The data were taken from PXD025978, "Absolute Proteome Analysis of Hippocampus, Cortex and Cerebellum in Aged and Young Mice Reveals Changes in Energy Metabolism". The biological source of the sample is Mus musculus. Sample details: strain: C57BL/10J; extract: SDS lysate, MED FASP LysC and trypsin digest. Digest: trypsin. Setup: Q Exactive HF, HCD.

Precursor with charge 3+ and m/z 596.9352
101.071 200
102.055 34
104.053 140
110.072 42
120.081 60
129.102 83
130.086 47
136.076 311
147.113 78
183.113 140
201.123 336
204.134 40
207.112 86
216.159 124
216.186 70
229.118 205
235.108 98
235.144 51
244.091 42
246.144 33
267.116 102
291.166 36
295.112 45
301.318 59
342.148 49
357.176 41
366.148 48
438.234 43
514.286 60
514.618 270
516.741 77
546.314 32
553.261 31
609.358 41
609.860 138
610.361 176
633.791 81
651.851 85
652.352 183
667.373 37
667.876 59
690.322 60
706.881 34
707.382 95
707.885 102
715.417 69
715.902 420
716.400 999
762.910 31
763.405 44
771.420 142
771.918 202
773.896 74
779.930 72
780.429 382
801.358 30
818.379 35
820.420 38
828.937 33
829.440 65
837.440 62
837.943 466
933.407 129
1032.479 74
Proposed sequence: EVMYAYVDQHDFSGK
Probability correct: 0.99
Formula: C80H113N19O26S | Precursor error: +0.7 ppm | Matched intensity: 30% | Bonds covered: 11 of 14 | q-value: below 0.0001 | From protein: Brefeldin A-inhibited guanine nucleotide-exchange protein 1 (Arfgef1, G3X9K3) | Location: 758-772
Explained peaks:
| m/z | ion |
|---|---|
| 101.071 | Imm-Q |
| 102.055 | a1 |
| 104.053 | Imm-M |
| 110.072 | Imm-H |
| 120.081 | Imm-F |
| 129.102 | y1-H2O |
| 130.086 | y1-NH3 |
| 136.076 | Imm-Y |
| 147.113 | y1 |
| 201.123 | a2 |
| 204.134 | y2 |
| 229.118 | b2 |
| 291.166 | y3 |
| 342.148 | b3-H2O |
| 366.148 | int(MYA) |
| 438.234 | y4 |
| 516.741 | y9^2 |
| 553.261 | y5 |
| 633.791 | y11^2 |
| 690.322 | y6 |
| 801.358 | y7-NH3 |
| 818.379 | y7 |
| 933.407 | y8 |
| 1032.479 | y9 |